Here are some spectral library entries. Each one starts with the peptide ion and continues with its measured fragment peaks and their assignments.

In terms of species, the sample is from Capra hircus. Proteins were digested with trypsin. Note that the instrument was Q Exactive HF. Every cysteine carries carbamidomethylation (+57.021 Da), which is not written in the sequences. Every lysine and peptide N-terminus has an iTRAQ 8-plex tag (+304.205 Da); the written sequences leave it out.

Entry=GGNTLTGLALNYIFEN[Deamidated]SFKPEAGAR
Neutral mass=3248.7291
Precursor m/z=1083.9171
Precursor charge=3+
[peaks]
[136.076, 39] "Imm-Y"
[141.092, 16]
[147.109, 23]
[175.119, 22] "y1+"
[201.182, 25]
[203.184, 39]
[205.191, 15]
[219.193, 15]
[221.194, 19]
[228.135, 13] "int LN"
[250.119, 13]
[305.209, 12] "intact tag"
[317.675, 12]
[362.230, 21] "b1+"
[374.216, 49] "y4+"
[415.735, 20]
[444.246, 59]
[509.794, 31]
[533.294, 27] "b3+"
[545.313, 22]
[583.285, 14] "y6-NH3+"
[600.310, 81] "y6+"
[616.332, 12] "b4-H2O+"
[633.857, 56] "y9++"
[634.349, 75] "b4+"
[691.375, 12] "y10++"
[719.435, 14] "a5+"
[747.426, 41] "b5+"
[830.462, 13] "b6-H2O+"
[848.474, 25] "b6+"
[887.484, 13] "b7-H2O+"
[905.496, 100] "b7+"
[962.506, 25]
[1018.579, 44] "b8+"
[1089.618, 58] "b9+"
[1202.704, 14] "b10+"
[1266.708, 55] "y9+"
[1316.744, 17] "b11+"
[1381.740, 29] "y10+"
[1657.855, 18] "y12+"
//
Est. probability: 0.99